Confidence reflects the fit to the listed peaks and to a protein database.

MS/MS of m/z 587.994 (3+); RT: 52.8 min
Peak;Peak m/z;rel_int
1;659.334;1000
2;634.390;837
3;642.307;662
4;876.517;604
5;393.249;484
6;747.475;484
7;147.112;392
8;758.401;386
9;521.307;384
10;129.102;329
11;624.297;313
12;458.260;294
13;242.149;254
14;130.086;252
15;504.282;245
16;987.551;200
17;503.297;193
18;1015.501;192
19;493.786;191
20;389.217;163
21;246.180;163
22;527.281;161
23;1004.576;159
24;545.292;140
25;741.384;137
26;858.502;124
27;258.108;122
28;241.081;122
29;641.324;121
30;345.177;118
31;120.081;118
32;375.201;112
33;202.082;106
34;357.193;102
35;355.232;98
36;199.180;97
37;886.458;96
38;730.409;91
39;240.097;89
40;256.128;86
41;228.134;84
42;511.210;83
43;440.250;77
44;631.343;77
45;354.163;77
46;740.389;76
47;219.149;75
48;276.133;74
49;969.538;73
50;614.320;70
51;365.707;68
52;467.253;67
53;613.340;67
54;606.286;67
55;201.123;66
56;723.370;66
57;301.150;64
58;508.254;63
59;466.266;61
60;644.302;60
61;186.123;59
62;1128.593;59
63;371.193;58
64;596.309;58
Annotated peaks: b6 659.33 | y5 634.39 | b6-NH3 642.31 | y7 876.52 | y3 393.25 | y6 747.48 | y1 147.11 | b7 758.40 | y4 521.31 | y1-H2O 129.10 | b4 458.26 | internal-LQ 242.15 | y1-NH3 130.09 | y4-NH3 504.28 | y8-NH3 987.55 | y4-H2O 503.30 | b9 1015.50 | y8-H2O++ 493.79 | internal-LQF 389.22 | y2 246.18 | b5-H2O 527.28 | y8 1004.58 | b5 545.29 | y7-H2O 858.50 | internal-QE 258.11 | b6-H2O 641.32 | b3 345.18 | Imm-F 120.08 | internal-QFV 375.20 | internal-SN 202.08 | internal-LLQ 355.23 | b8 886.46 | a7 730.41 | internal-QE-H2O 240.10 | internal-VQ 228.13 | b4-H2O 440.25 | a6 631.34 | b7-H2O 740.39 | internal-QF 276.13 | internal-LS 201.12 | internal-SNV 301.15 | b9++ 508.25 | b10 1128.59 | b7-NH3++ 371.19
Interpretation: KTDLSNVQELLQFVK, probability 99%
Formula: C79H132N20O25 | Calculated monoisotopic mass: 1760.9672 Da | Backbone bonds with an ion: 12 of 14 | Protein match: Protein O-glucosyltransferase 1 (POGLUT1, Q8NBL1) | Residues: 315-329 | Species: Homo sapiens | Precursor neutral mass: 1760.960 Da | Order not fixed by the main ion series: K1-D3

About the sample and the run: The sample analysed here came from Homo sapiens. Fragmentation: HCD.